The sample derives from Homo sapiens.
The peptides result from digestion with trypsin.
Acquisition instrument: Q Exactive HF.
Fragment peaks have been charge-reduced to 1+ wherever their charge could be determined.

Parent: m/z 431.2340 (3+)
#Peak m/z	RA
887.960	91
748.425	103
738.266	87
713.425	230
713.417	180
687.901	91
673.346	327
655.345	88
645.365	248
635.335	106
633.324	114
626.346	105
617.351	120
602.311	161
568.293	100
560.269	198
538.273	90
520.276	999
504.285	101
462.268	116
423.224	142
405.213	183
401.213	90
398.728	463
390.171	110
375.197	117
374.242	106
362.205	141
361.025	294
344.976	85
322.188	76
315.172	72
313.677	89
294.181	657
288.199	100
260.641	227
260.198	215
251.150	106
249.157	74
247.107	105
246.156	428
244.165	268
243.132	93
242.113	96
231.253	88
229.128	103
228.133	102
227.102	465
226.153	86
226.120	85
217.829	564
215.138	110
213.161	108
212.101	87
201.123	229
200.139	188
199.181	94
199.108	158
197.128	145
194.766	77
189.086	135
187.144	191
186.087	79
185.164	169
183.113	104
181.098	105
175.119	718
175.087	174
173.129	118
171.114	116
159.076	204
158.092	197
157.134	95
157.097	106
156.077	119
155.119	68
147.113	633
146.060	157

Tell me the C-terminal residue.
Lysine, written K.

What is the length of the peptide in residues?
12 residues long.

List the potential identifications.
{"KVESTGAVPEFK": "very strong"}

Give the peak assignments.
147.113 y(1)
228.133 internal GAV
260.641 y(4)++
294.181 y(2)
405.213 y(3)-H2O
423.224 y(3)
520.276 y(4)
602.311 b(6)
655.345 b(7)-H2O
673.346 b(7)

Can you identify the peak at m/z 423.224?
At m/z 423.224 the ion is y(3), which denotes the last 3 residues (EFK), charge 1+.